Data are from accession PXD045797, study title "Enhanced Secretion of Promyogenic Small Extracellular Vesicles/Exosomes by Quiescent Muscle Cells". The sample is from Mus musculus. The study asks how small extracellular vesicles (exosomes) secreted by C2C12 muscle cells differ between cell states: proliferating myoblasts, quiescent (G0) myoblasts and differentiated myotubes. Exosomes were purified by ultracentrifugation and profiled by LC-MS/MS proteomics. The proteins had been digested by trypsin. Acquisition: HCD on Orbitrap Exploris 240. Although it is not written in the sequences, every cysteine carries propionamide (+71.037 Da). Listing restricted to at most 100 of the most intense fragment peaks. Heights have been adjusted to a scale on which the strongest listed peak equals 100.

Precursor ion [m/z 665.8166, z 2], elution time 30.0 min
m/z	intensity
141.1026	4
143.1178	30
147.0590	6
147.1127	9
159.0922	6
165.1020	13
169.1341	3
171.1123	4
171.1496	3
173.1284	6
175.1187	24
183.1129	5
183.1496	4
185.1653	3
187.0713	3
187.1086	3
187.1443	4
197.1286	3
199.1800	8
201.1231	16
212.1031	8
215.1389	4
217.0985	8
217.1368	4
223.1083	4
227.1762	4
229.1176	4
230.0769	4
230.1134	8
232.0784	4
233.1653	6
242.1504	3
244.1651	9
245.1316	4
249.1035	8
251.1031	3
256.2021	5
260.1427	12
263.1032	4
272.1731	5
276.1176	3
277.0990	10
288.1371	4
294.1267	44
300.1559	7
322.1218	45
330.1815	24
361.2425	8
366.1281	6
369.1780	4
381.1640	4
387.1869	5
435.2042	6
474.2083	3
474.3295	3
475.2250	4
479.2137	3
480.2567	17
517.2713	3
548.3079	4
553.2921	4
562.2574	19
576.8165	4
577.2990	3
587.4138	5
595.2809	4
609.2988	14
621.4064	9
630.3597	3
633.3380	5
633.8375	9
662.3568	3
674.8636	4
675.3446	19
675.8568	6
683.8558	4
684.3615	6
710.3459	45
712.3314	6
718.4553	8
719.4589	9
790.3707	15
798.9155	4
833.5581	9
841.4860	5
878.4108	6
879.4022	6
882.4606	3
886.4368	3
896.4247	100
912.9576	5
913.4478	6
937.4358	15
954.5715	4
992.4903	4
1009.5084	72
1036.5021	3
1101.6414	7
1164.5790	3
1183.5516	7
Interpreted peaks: imm. W = 159.0922, y1 = 175.1187, int(CI-CO) = 260.1427, int(CI) = 288.1371, a2 = 294.1267, b2 = 322.1218, b3 = 435.2042, y4 = 480.2567, y5 = 609.2988, y6 = 710.3459, y7-H2O = 878.4108, y7-NH3 = 879.4022, y7 = 896.4247, y8-NH3 = 992.4903, y8 = 1009.5084, y9 = 1183.5516
Best match: FCIWTESAFR
Certainty: very high
Chemical formula: C62H87N15O16S; Monoisotopic mass: 1329.6176 Da; Precursor error: +0.8 ppm; Cleavages seen: 7 of 9; Protein: Large ribosomal subunit protein uL4 (Rpl4, Q9D8E6); Position in protein: 249-258; Species: Mus musculus; Precursor neutral mass: 1329.619 Da; Order not fixed by the main ion series: S7-F9